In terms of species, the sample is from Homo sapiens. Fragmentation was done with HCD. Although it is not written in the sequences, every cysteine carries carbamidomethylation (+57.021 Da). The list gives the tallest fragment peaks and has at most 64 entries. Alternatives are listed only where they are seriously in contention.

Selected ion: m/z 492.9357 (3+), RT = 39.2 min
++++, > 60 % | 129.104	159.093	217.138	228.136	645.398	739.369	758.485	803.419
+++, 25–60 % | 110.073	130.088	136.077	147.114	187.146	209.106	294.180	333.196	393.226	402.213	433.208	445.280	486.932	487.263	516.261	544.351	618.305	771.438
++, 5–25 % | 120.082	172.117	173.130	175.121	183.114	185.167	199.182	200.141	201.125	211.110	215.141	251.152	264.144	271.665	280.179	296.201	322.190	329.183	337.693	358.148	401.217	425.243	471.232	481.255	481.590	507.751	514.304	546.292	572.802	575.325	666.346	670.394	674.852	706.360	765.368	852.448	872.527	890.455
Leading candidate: KLHAHSPMELWK, probability 0.99
Modified residues: none
Formula: C68H105N19O16S
Mass error: +9.8 ppm
Species: Homo sapiens
Residues the ladder does not order: H3-H5
Peak identities: 147.114 (y1); 333.196 (y2); 575.325 (y4); 706.360 (y5); 803.419 (y6); 402.213 (y6²⁺); 890.455 (y7); 618.305 (y10²⁺); 674.852 (y11²⁺); 294.180 (b5²⁺); 337.693 (b6²⁺); 771.438 (b7); 516.261 (b9²⁺); 572.802 (b10²⁺); 129.104 (y1-H2O); 130.088 (y1-NH3); 666.346 (y11-NH3²⁺); 329.183 (b6-NH3²⁺); 507.751 (b9-NH3²⁺); 486.932 (p-H2O³⁺); 487.263 (p-NH3³⁺); 322.190 (internal LHA); 358.148 (internal PME); 471.232 (internal PMEL); 110.073 (immonium H); 159.093 (immonium W)